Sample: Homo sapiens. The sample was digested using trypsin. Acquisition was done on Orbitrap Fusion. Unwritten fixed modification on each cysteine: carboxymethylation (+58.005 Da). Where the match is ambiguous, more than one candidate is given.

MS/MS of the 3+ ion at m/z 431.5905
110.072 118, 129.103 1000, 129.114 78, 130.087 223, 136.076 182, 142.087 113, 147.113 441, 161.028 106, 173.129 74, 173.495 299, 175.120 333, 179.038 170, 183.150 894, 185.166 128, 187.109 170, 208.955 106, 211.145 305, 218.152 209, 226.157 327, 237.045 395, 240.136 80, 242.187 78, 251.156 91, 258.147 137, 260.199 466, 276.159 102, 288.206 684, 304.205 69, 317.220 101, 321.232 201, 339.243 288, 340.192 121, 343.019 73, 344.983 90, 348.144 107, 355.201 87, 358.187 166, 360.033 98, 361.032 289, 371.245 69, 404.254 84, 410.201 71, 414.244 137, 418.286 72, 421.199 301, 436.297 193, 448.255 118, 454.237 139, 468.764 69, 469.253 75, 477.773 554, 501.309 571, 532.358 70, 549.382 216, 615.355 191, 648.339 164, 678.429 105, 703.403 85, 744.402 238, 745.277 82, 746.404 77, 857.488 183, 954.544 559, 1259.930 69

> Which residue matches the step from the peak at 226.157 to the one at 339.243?
It works out to 113.086, which fits leucine or isoleucine (L/I) (residue mass 113.084).

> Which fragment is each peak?
- y1 +K, 147.11
- y2 +E, 276.16
- y3 +K, 404.25
- y4 +P, 501.31
- y4(2+), 251.16
- y5 +N, 615.36
- y6 +E, 744.40
- y7 +L, 857.49
- y8 +P, 954.54
- y8(2+), 477.77
- b2 +KP, 226.16
- b3 +I, 339.24
- b4 +P, 436.30
- b5 +L, 549.38
- b6 +E, 678.43
- y1-18, 129.10
- y1-17, 130.09
- y2-18, 258.15
- y8-18(2+), 468.76
- y8-17(2+), 469.25
- b3-18, 321.23
- b4-18, 418.29
- b5-17, 532.36
- internal-PLE, 340.19
- internal-PKE, 355.20
- internal-PLEN, 454.24

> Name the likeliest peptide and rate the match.
1) KPIPLENPKEK	99%

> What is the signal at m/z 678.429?
The peak at m/z 678.429 belongs to b6, i.e. the first 6 residues (KPIPLE), charge 1+.